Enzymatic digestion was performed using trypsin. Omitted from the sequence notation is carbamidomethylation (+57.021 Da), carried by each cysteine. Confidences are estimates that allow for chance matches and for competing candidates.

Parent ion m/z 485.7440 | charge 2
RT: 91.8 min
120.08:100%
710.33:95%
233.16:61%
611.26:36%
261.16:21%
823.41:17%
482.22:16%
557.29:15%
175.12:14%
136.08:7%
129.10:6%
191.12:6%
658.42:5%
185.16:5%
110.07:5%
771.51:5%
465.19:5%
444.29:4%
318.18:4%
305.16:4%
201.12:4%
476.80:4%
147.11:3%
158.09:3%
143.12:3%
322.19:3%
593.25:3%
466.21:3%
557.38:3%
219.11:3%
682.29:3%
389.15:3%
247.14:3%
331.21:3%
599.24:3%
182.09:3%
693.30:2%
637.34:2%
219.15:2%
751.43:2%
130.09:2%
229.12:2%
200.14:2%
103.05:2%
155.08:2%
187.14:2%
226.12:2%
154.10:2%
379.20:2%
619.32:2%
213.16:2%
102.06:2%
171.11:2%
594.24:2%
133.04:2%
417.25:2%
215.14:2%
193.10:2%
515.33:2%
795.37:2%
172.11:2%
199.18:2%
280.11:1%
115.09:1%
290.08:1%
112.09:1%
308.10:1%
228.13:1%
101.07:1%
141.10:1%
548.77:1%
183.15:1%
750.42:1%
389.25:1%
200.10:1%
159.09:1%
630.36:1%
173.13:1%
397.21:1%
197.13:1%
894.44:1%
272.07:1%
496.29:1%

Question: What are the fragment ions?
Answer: 175.12: y1; 322.19: y2; 482.22: y3; 611.26: y4; 710.33: y5; 823.41: y6; 261.16: b2; 158.09: y1-NH3; 305.16: y2-NH3; 465.19: y3-NH3; 593.25: y4-H2O; 693.30: y5-NH3; 233.16: a2; 185.16: internal-LV-CO; 201.12: internal-VE-CO; 213.16: internal-LV; 229.12: internal-VE; 272.07: internal-EC-H2O; 280.11: internal-CF-CO; 290.08: internal-EC; 308.10: internal-CF; 389.15: internal-VEC; 102.06: imm(E); 112.09: imm(R-NH3); 120.08: imm(F); 133.04: imm(C(cam))

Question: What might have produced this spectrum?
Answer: FLVECFR
Match confidence: firm